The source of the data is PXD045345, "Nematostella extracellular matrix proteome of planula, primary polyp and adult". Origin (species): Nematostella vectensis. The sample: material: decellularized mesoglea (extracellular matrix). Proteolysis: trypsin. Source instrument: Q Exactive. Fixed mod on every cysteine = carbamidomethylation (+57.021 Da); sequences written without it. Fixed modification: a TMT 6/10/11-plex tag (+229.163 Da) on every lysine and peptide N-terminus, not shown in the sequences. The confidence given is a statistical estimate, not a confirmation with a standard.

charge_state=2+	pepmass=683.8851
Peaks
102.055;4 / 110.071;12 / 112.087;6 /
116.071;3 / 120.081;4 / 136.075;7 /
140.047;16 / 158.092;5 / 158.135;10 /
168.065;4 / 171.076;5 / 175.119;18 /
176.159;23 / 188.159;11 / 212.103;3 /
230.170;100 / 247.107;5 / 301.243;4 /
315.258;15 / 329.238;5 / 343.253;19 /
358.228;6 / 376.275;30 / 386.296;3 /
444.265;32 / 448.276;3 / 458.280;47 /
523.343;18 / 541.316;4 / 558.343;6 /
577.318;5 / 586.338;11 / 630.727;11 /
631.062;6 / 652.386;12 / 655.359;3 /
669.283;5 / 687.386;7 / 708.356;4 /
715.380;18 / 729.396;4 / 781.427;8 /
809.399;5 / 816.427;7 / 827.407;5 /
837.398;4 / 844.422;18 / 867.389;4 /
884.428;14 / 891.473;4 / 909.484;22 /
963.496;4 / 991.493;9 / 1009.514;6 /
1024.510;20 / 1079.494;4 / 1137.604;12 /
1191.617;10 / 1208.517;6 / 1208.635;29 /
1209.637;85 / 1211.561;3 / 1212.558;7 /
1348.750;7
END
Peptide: LDQEEFK
P(correct): 0.99
Could also be: none close
Modified residues: only the fixed ones | Theoretical neutral mass: 1365.7546 Da | Precursor error: +0.8 ppm | Matched intensity: 47% | Bonds covered: 6 of 6 | Taxon: Nematostella vectensis
Annotated peaks: 102.06 = Imm-E; 120.08 = Imm-F; 230.17 = cleaved tag; 315.26 = a1; 343.25 = b1; 376.28 = y1; 458.28 = b2; 523.34 = y2; 558.34 = a3; 586.34 = b3; 652.39 = y3; 687.39 = a4; 715.38 = b4; 781.43 = y4; 816.43 = a5; 844.42 = b5; 891.47 = y5-H2O; 909.48 = y5; 963.50 = a6; 991.49 = b6; 1024.51 = y6